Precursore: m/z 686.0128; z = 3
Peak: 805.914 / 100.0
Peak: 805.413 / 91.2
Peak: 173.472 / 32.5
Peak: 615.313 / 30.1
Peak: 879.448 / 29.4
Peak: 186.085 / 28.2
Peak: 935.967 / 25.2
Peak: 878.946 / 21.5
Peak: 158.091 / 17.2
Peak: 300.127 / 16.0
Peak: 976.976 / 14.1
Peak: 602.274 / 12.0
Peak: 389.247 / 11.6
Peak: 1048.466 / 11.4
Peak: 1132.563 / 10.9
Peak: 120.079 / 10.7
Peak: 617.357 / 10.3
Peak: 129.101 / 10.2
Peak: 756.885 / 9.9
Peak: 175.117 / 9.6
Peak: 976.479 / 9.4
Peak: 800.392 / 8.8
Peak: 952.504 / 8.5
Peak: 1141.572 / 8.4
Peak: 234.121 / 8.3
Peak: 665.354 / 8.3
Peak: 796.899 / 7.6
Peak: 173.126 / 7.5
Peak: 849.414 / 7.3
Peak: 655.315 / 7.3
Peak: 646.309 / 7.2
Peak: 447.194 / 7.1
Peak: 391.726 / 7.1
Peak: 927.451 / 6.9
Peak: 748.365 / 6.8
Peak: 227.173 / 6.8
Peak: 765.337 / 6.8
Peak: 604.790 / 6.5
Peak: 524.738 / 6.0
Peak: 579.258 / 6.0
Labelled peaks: 175.117 [y1], 389.247 [y3], 617.357 [y5], 1141.572 [y10], 756.885 [y13^2+], 805.413 [y14^2+], 878.946 [y15^2+], 935.967 [y16^2+], 186.085 [b2], 300.127 [b3], 447.194 [b4], 748.365 [y13-17^2+], 796.899 [y14-17^2+], 927.451 [y16-17^2+], 158.091 [a2], 120.079 [immonium F], 805.914 [y14^2+ isotope], 879.448 [y15^2+ isotope]
Top candidate: NANFPSQRPQSPDIDTLR, probability 90%
PTMs: none
Chemical formula: C87H138N28O30
Calculated monoisotopic mass: 2055.0134 Da
Mass error: +1.6 ppm
Explained intensity: 64%
Order not fixed by the main ion series: N1-A2, S6-R8, P9-D13, I14-D15, T16-L17

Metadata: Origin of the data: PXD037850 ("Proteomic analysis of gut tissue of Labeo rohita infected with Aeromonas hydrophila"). Biological source: Labeo rohita. Sample conditions: material: intestine tissue; treatment: vehicle (PBS injection); time: 48 hours post infection. Proteolytic enzyme: trypsin. Tandem mass spectra were obtained on Orbitrap Fusion by means of HCD fragmentation.